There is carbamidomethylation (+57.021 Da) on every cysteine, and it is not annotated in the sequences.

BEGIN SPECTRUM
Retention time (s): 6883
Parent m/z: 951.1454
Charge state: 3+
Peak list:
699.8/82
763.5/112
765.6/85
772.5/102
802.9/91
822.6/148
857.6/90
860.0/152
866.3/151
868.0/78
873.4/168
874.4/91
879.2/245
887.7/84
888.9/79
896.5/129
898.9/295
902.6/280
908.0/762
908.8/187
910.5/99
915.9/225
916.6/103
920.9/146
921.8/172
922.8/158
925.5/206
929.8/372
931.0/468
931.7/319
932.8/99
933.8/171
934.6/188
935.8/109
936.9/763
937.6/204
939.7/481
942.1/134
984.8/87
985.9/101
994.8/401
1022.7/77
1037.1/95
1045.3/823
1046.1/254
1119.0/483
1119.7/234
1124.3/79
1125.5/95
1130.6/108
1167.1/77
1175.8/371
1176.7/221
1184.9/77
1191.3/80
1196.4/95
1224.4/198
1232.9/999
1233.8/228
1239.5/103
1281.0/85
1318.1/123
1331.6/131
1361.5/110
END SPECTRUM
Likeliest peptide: [Carbamyl]-SSGLNNFTSAVQLLSDTDRNNRVATK - very low
Observed mass: 2850.414 Da
Peaks accounted for: 866.3 y15++ | 994.8 y18++ | 1045.3 y19++ | 1119.0 y20++ | 1175.8 y21++ | 1232.9 y22++ | 1361.5 y25++ | 908.0 y25+++ | 763.5 b7 | 1022.7 b10

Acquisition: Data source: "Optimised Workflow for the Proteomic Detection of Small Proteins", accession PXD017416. The sample derives from Bacillus subtilis subsp. subtilis str. 168. Sample conditions: strain: 168 trp+; material: cells; extract: Lys-C digest; method: LTQ Orbitrap Elite, CID. Peptides were fragmented with CID. Fragment tolerance: 0.5 m/z.